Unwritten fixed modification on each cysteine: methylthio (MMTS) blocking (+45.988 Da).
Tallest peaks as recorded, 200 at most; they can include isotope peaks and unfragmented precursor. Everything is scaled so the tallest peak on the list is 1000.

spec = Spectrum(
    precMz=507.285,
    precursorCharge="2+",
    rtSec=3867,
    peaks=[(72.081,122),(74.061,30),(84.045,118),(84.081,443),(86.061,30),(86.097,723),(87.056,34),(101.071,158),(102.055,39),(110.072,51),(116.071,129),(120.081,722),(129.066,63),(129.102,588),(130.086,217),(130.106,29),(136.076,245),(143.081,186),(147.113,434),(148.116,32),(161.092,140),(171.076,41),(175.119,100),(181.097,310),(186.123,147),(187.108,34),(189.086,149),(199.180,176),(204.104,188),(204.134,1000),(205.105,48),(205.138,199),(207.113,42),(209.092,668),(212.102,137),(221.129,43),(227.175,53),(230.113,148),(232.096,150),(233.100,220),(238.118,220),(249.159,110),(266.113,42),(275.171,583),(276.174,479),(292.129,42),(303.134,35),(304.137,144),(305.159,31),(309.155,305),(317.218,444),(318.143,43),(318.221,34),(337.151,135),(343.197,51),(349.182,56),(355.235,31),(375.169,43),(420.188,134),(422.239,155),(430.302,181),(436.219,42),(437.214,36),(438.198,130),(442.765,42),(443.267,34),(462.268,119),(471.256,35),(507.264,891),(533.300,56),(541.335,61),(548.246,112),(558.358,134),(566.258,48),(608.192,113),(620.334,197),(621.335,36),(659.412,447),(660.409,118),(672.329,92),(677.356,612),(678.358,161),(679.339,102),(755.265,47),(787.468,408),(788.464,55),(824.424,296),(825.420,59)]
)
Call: EPGATQILGK
Confidence: 99%
Backbone bonds with an ion: 8 of 9
From protein: Chitin synthase 3 complex protein CSI2 (CSI2, Q08054)
Observed mass: 1012.555 Da
Order not fixed by the main ion series: G3-A4
Peak identities: 147.113: y1 | 204.134: y2 | 317.218: y3 | 430.302: y4 | 558.358: y5 | 659.412: y6 | 787.468: y8 | 442.765: y9²⁺ | 129.102: y1-H2O | 130.086: y1-NH3 | 186.123: y2-H2O | 187.108: y2-NH3 | 541.335: y5-NH3 | 209.092: b2-H2O | 266.113: b3-H2O | 337.151: b4-H2O | 438.198: b5-H2O | 566.258: b6-H2O | 679.339: b7-H2O | 102.055: a1 | 212.102: int(GAT-H2O) | 230.113: int(GAT) | 343.197: int(TQI) | 355.235: int(QIL) | 74.061: T immonium | 84.045: E-H2O immonium | 84.081: K-NH3 immonium | 86.097: L/I immonium | 101.071: Q immonium | 130.106: y1-H2O 13C | 148.116: y1 13C | 205.138: y2 13C | 318.221: y3 13C | 443.267: y9²⁺ 13C | 788.464: y8 13C
Likely interfering peptide: STFGSALSSR (2+, m/z 506.76): 175.119: y1 | 189.086: b2 | 349.182: y3 | 462.268: y4 | 533.300: y5 | 620.334: y6 | 677.356: y7 | 824.424: y8

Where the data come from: Derived from Saccharomyces cerevisiae. Proteins were cut into peptides with trypsin. Tandem mass spectra were obtained on Q Exactive.